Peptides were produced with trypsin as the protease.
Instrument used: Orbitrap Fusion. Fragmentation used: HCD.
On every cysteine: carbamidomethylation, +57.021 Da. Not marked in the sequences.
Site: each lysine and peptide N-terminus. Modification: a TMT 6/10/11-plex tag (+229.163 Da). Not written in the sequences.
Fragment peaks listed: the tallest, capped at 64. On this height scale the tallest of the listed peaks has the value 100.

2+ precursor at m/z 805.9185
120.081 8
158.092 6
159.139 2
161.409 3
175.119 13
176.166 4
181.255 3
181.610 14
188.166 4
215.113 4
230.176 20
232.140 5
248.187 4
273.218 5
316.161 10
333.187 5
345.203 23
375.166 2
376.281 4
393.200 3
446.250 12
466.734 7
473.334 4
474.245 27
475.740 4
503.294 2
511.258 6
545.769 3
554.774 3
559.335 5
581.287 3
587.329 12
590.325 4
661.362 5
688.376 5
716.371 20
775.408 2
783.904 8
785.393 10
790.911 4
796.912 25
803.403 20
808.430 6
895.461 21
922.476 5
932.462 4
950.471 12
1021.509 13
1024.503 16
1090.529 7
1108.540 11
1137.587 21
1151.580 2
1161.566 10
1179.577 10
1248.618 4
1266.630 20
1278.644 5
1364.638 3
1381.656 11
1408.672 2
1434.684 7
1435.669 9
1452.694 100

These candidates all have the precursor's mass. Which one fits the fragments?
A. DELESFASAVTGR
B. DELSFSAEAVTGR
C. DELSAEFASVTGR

Candidate A. Per candidate, the matched b and y ions number 21 for A, 13 for B and 13 for C.

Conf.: high
Ions assigned:
120.08 → F immonium
158.09 → y(1)-NH3
175.12 → y(1)
215.11 → y(2)-NH3
232.14 → y(2)
316.16 → y(3)-NH3
333.19 → y(3)
345.20 → b(1)
446.25 → a(2)
474.25 → b(2)
503.29 → y(5)
559.34 → a(3)
587.33 → b(3)
590.33 → y(6)
661.36 → y(7)
688.38 → a(4)
716.37 → b(4)
775.41 → a(5)
785.39 → b(5)-H2O
796.91 → p-H2O(2+)
803.40 → b(5)
808.43 → y(8)
895.46 → y(9)
922.48 → a(6)
932.46 → b(6)-H2O
950.47 → b(6)
1021.51 → b(7)
1024.50 → y(10)
1090.53 → b(8)-H2O
1108.54 → b(8)
1137.59 → y(11)
1151.58 → a(9)
1161.57 → b(9)-H2O
1179.58 → b(9)
1248.62 → y(12)-H2O
1266.63 → y(12)
1278.64 → b(10)